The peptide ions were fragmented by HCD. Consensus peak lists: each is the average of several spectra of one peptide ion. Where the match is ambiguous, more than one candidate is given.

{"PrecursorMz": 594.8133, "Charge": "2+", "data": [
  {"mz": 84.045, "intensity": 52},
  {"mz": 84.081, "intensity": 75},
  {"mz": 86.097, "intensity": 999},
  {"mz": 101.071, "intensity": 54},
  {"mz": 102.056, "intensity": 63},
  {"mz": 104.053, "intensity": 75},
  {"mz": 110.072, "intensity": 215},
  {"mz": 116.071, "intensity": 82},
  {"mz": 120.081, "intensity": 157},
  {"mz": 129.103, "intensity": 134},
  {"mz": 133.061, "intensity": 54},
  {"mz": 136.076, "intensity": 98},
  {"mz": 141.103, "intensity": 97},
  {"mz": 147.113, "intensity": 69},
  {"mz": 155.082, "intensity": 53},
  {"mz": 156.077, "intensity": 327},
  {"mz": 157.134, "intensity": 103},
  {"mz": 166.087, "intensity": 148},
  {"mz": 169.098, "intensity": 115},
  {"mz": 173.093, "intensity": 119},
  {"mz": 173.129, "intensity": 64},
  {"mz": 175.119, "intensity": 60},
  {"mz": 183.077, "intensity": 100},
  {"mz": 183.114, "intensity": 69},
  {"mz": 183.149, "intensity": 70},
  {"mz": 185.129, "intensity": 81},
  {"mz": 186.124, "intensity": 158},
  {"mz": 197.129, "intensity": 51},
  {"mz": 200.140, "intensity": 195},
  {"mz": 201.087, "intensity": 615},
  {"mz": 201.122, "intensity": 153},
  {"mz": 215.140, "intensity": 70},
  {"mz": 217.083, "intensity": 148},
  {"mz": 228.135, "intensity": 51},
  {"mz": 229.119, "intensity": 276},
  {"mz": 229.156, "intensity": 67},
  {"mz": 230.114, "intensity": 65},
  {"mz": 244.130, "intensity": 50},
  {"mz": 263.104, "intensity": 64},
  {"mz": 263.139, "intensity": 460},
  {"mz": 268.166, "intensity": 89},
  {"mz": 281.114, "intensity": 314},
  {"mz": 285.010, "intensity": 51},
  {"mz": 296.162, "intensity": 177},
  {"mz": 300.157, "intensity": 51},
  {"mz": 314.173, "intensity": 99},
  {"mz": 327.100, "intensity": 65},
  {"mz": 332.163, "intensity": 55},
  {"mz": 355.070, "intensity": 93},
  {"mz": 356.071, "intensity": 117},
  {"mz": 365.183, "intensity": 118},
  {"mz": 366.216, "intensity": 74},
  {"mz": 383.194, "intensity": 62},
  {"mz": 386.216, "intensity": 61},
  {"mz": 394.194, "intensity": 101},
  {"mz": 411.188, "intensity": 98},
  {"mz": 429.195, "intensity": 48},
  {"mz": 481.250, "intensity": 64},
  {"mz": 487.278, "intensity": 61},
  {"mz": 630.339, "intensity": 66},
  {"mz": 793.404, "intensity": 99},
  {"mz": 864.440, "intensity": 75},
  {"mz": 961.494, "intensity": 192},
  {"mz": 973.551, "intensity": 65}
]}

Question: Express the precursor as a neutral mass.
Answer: That works out to 1187.612 Da: (m/z − 1.00728) × 2.

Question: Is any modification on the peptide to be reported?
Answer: None to report.

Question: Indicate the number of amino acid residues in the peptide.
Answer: Peptide length = 10 residues.

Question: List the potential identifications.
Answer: NLPAYMLPNR
Match confidence: 99%

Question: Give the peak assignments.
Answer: 86.10 is imm(L/I) | 104.05 is imm(M) | 136.08 is imm(Y) | 175.12 is y1 | 200.14 is a2 | 228.14 is b2 | 332.16 is int(PAY) | 386.22 is y3 | 481.25 is y8²⁺ | 630.34 is y5 | 793.40 is y6 | 864.44 is y7 | 961.49 is y8

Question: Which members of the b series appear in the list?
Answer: b2.

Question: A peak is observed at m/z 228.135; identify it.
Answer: The peak at m/z 228.135 is the ion b2, which here means the first 2 residues (NL), charge 1+.

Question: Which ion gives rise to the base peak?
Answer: For m/z 86.097, the assignment is imm(L/I): the immonium ion of leucine or isoleucine.

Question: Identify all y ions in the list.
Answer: y1, y3, y5, y6, y7 and y8.